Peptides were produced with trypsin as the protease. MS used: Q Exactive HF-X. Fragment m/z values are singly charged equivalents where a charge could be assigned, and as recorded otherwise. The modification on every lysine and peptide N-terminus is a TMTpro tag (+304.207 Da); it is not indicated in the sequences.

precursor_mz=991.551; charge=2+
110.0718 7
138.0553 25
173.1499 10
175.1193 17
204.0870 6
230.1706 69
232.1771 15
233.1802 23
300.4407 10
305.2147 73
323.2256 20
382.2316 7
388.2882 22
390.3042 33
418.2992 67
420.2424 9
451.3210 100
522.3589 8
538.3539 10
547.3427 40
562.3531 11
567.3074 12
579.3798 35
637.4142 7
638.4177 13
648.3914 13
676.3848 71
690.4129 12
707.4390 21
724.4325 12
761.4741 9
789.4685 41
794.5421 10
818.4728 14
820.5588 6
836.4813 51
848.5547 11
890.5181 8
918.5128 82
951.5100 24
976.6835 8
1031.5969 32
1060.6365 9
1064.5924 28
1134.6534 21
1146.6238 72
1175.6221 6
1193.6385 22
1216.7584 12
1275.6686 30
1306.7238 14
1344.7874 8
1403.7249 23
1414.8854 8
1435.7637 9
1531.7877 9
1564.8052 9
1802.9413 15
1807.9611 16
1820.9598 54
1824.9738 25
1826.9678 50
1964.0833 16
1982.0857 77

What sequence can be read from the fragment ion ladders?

The precursor, m/z 991.551 with charge state 2+, has neutral mass 1981.087 Da.

y ions, from the C-terminus, starting at water plus a proton (19.018):
y1 451.3210: +432.3032 = K(+304.21)
y2 579.3798: +128.0588 = Q
y3 707.4390: +128.0592 = Q
y4 836.4813: +129.0423 = E
y5 951.5100: +115.0287 = D
y6 1064.5924: +113.0824 = L/I
y7 1193.6385: +129.0461 = E
y8 1306.7238: +113.0853 = L/I
y9 1435.7637: +129.0399 = E
y10 1564.8052: +129.0415 = E
Subtracting the last y ion from MH+: 417.29 = L/I with the terminal +304.21

b ions read from the N-terminal end; the starting point is a proton (1.007):
b1 418.2992: +417.2919 = L/I with the terminal +304.21
b2 547.3427: +129.0435 = E
b3 676.3848: +129.0421 = E
b4 789.4685: +113.0837 = L/I
b5 918.5128: +129.0443 = E
b6 1031.5969: +113.0841 = L/I
b7 1146.6238: +115.0269 = D
b8 1275.6686: +129.0448 = E
b9 1403.7249: +128.0563 = Q
b10 1531.7877: +128.0628 = Q
Remaining mass between the last b ion and MH+ - H2O: 432.30 = K(+304.21)

The assignment is LEELELDEQQK, and calculation gives its mass as 1981.086 Da. The masses do not tell L from I, so that choice is not read from the ladders.

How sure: very strong, 99%
Ion assignments: 451.3210 y1; 918.5128 b5; 1982.0857 prec; 305.2147 cleaved tag; 1146.6238 b7; 676.3848 b3; 418.2992 b1; 836.4813 y4; 789.4685 b4; 547.3427 b2; 579.3798 y2; 390.3042 a1; 1031.5969 b6; 1275.6686 b8; 1064.5924 y6; 951.5100 y5; 1403.7249 b9; 1193.6385 y7; 707.4390 y3; 1306.7238 y8; 818.4728 y4-H2O; 648.3914 a3; 690.4129 y3-NH3; 562.3531 y2-NH3; 1531.7877 b10; 1435.7637 y9; 761.4741 a4; 1564.8052 y10; 890.5181 a5; 1175.6221 y7-H2O